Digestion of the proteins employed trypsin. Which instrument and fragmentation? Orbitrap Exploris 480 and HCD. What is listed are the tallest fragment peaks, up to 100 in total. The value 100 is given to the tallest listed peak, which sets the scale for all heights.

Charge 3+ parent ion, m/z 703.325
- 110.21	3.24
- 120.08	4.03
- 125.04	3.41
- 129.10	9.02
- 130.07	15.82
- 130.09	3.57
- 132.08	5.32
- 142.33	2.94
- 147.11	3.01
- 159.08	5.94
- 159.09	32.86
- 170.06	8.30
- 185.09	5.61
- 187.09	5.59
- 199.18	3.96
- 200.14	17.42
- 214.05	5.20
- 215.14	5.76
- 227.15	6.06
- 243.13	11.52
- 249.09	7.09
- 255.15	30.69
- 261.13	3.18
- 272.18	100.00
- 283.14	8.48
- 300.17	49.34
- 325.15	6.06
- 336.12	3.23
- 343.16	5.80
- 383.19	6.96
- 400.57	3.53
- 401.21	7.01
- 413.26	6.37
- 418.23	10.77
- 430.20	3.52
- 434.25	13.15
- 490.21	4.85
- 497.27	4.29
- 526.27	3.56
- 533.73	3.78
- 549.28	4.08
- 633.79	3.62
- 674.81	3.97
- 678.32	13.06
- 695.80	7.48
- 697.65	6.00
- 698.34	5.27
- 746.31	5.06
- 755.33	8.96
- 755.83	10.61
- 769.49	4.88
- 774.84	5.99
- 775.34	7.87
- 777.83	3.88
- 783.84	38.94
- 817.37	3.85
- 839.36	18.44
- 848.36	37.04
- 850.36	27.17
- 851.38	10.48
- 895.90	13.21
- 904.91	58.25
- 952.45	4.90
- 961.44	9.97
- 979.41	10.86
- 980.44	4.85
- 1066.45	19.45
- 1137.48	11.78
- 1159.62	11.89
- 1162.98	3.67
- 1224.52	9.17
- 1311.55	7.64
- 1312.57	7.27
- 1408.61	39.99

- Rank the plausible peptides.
  WLLEGTPSSASEGDEDMRK
Conf.: 99%

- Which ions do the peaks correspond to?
  272.18 (a2) | 904.91 (y17(2+)) | 300.17 (b2) | 1408.61 (y13) | 783.84 (y15(2+)) | 848.36 (y16(2+)) | 159.09 (imm. W) | 850.36 (y7) | 1066.45 (y9) | 839.36 (y16-18(2+)) | 895.90 (y17-18(2+)) | 434.25 (y3) | 678.32 (y5) | 1137.48 (y10) | 243.13 (int. LE) | 979.41 (y8) | 755.83 (y14(2+) 13C) | 961.44 (y18(2+)) | 1224.52 (y11) | 129.10 (y1-18) | 755.33 (y14(2+)) | 775.34 (y6-18) | 1311.55 (y12) | 695.80 (y13-18(2+)) | 401.21 (int. LEGT) | 413.26 (b3) | 697.65 (p-17(3+)) | 774.84 (y15-18(2+)) | 159.08 (int. GT) | 343.16 (int. GTPS) | 215.14 (int. LE-28) | 185.09 (int. PS) | 746.31 (y14-18(2+)) | 952.45 (y18-18(2+)) | 490.21 (y8(2+)) | 549.28 (y4) | 533.73 (y9(2+)) | 130.09 (y1-17) | 430.20 (int. PSSAS) | 147.11 (y1)

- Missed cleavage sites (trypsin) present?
  Cleavage was missed after R18, for a total of 1.